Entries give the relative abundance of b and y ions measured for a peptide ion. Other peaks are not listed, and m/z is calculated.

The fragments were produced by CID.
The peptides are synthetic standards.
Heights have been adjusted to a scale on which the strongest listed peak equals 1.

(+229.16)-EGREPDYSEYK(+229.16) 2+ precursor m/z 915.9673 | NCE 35
736.865: 1.000 [y10++]
1130.557: 0.400 [y7]
539.339: 0.390 [y2]
918.477: 0.320 [y5]
701.378: 0.260 [b4]
1292.596: 0.180 [b9]
572.335: 0.170 [b3]
376.276: 0.160 [y1]
755.414: 0.150 [y4]
668.382: 0.090 [y3]
1259.599: 0.080 [y8]
1455.659: 0.080 [b10]
359.213: 0.060 [b1]
728.333: 0.060 [b10++]
798.431: 0.050 [b5]
1076.521: 0.050 [b7]
1472.722: 0.050 [y10]
646.801: 0.040 [b9++]
457.232: 0.030 [b6++]
1033.504: 0.030 [y6]
1163.553: 0.030 [b8]
416.234: 0.020 [b2]
538.764: 0.020 [b7++]
708.354: 0.020 [y9++]

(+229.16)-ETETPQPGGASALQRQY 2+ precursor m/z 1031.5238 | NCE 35
1372.697: 1.000 [y13]
1147.585: 0.810 [y11]
690.351: 0.750 [b4]
915.462: 0.690 [b6]
589.303: 0.570 [b3]
940.987: 0.410 [b16++]
876.958: 0.320 [b15++]
1473.745: 0.300 [y14]
993.511: 0.240 [y9]
359.213: 0.190 [b1]
865.453: 0.170 [y7]
1284.627: 0.140 [b11]
1197.595: 0.130 [b10]
778.421: 0.120 [y6]
1355.664: 0.120 [b12]
460.260: 0.110 [b2]
594.299: 0.110 [y4]
1703.835: 0.110 [y16]
1596.807: 0.100 [b14]
787.404: 0.090 [b5]
1468.748: 0.090 [b13]
936.490: 0.080 [y8]
801.897: 0.070 [y15++]
1275.644: 0.060 [y12]
1126.558: 0.050 [b9]
1602.787: 0.050 [y15]
574.296: 0.040 [y11++]
466.241: 0.030 [y3]
707.383: 0.030 [y5]
737.376: 0.030 [y14++]
686.852: 0.020 [y13++]
852.421: 0.020 [y16++]
1012.515: 0.020 [b7]
1050.533: 0.020 [y10]
638.326: 0.010 [y12++]
1069.536: 0.010 [b8]

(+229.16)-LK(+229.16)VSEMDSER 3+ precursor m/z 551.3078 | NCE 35
631.365: 1.000 [b7++]
391.194: 0.370 [y3]
739.402: 0.330 [b9++]
508.331: 0.160 [b5++]
674.881: 0.120 [b8++]
175.119: 0.070 [y1]
655.335: 0.070 [y9++]
350.760: 0.060 [b2++]
400.294: 0.050 [b3++]
573.852: 0.050 [b6++]
637.261: 0.050 [y5]
443.810: 0.040 [b4++]
853.336: 0.040 [y7]
343.254: 0.020 [b1]
766.304: 0.020 [y6]
952.404: 0.020 [y8]
506.221: 0.010 [y4]

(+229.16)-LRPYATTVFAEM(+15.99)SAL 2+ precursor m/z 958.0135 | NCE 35
883.423: 1.000 [y8]
739.914: 0.900 [b11++]
856.948: 0.900 [b13++]
892.466: 0.900 [b14++]
813.432: 0.700 [b12++]
1131.672: 0.450 [b8]
1278.741: 0.400 [b9]
675.393: 0.350 [b10++]
1349.778: 0.300 [b10]
1478.820: 0.250 [b11]
639.874: 0.150 [b9++]
830.509: 0.150 [b5]
566.249: 0.100 [y5]
784.355: 0.100 [y7]
931.556: 0.100 [b6]
1032.604: 0.100 [b7]
343.254: 0.050 [b1]
499.355: 0.050 [b2]
759.471: 0.050 [b4]
786.890: 0.050 [y14++]

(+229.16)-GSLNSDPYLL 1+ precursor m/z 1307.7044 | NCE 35
803.410: 1.000 [b6]
1176.610: 0.200 [b9]
1063.526: 0.110 [b8]
601.351: 0.050 [b4]
688.383: 0.050 [b5]
487.308: 0.020 [b3]

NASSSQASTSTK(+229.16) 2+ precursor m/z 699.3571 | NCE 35
752.435: 1.000 [y5]
823.472: 0.610 [y6]
477.323: 0.420 [y2]
646.279: 0.410 [b7]
564.355: 0.380 [y3]
606.817: 0.320 [y10++]
376.276: 0.310 [y1]
665.403: 0.270 [y4]
951.531: 0.210 [y7]
642.336: 0.190 [y11++]
1038.563: 0.190 [y8]
575.242: 0.170 [b6]
1125.595: 0.130 [y9]
1022.439: 0.110 [b11]
563.301: 0.100 [y9++]
834.359: 0.080 [b9]
412.240: 0.040 [y6++]
476.269: 0.040 [y7++]
1212.627: 0.040 [y10]
733.311: 0.030 [b8]
921.391: 0.030 [b10]
273.119: 0.020 [b3]
447.183: 0.020 [b5]
519.785: 0.020 [y8++]

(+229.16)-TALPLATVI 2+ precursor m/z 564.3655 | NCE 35
897.561: 1.000 [b7]
515.339: 0.333 [b3]
796.513: 0.333 [b6]

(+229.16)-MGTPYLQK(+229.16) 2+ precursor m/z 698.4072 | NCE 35
877.534: 1.000 [y5]
519.280: 0.720 [b3]
376.276: 0.360 [y1]
1035.604: 0.340 [y7]
617.418: 0.220 [y3]
1020.539: 0.200 [b7]
361.211: 0.170 [b1]
504.334: 0.170 [y2]
418.232: 0.160 [b2]
779.396: 0.160 [b5]
892.480: 0.150 [b6]
978.582: 0.120 [y6]
780.482: 0.100 [y4]
489.795: 0.050 [y6++]
518.305: 0.030 [y7++]
390.744: 0.020 [y4++]
616.333: 0.020 [b4]
439.271: 0.010 [y5++]